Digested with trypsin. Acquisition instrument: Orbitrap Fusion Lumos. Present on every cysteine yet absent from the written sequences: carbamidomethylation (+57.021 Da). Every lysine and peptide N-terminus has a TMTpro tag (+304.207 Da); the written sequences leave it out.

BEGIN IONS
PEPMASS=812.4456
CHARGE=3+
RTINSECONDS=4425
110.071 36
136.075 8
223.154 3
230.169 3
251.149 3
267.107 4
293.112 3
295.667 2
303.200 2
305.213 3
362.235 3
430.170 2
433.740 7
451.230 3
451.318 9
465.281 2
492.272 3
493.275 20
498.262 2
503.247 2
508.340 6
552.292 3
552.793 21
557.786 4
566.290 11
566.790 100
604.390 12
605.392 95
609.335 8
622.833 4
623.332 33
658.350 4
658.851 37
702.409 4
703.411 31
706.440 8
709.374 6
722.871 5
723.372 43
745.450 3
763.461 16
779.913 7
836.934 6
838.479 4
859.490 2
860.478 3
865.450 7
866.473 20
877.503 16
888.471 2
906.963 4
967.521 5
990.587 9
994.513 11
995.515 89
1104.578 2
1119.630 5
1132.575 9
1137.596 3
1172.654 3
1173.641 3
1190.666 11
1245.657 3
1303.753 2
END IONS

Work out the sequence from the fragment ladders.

Precursor m/z = 812.4456, charge = 3+, neutral mass = 2434.315 Da.

With water plus a proton (19.018) as the starting point, the y ladder from the C-terminus reads:
y1 451.318: +432.300 = K(+304.21)
y2 508.340: +57.022 = G
y3 605.392: +97.052 = P
y4 706.440: +101.048 = T
y5 763.461: +57.021 = G
y6 877.503: +114.042 = N
y7 990.587: +113.084 = L/I
y8 1119.630: +129.043 = E
y9 1190.666: +71.036 = A
y10 1303.753: +113.087 = L/I
Delta (MH+ - last y): 1131.57 = a stretch that the mass alone does not identify

b-ion series, N-terminus onward, starting at 1.007 (a proton):
b1 362.235: +361.228 = G with the terminal +304.21
b2 493.275: +131.040 = M
b4 703.411: +210.136 = maybe L/I + P; order not shown
b5 866.473: +163.062 = Y
b6 995.515: +129.042 = E
b7 1132.575: +137.060 = H
b8 1245.657: +113.082 = L/I

From these steps alone: GM(210.136 Da)YEHLAELNGTPGK. Leu and Ile weigh the same, so both are written L.

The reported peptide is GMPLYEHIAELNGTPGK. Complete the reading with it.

- PL: calculated 210.137, observed 210.136
Total: 2434.318 Da calculated, 2434.315 Da from the precursor.

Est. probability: 0.99
Peaks accounted for: 110.071 -> immonium H, 136.075 -> immonium Y, 223.154 -> HI-CO internal, 251.149 -> HI internal, 267.107 -> EH internal, 293.112 -> YE internal, 303.200 -> y3^2, 305.213 -> cleaved tag, 362.235 -> b1, 430.170 -> YEH internal, 451.230 -> EHIA internal, 451.318 -> y1, 465.281 -> a2, 493.275 -> b2, 503.247 -> PLYE internal, 508.340 -> y2, 557.786 -> b7-H2O^2, 566.790 -> b7^2, 605.392 -> y3, 623.332 -> b8^2, 658.851 -> b9^2, 703.411 -> b4, 706.440 -> y4, 723.372 -> b10^2, 745.450 -> y5-H2O, 763.461 -> y5, 779.913 -> b11^2, 836.934 -> b12^2, 838.479 -> a5, 859.490 -> y6-H2O, 860.478 -> y6-NH3, 865.450 -> b13^2, 866.473 -> b5, 877.503 -> y6, 906.963 -> b14-H2O^2, 967.521 -> a6, 990.587 -> y7, 995.515 -> b6, 1104.578 -> a7, 1119.630 -> y8, 1132.575 -> b7, 1172.654 -> y9-H2O, 1173.641 -> y9-NH3, 1190.666 -> y9, 1245.657 -> b8, 1303.753 -> y10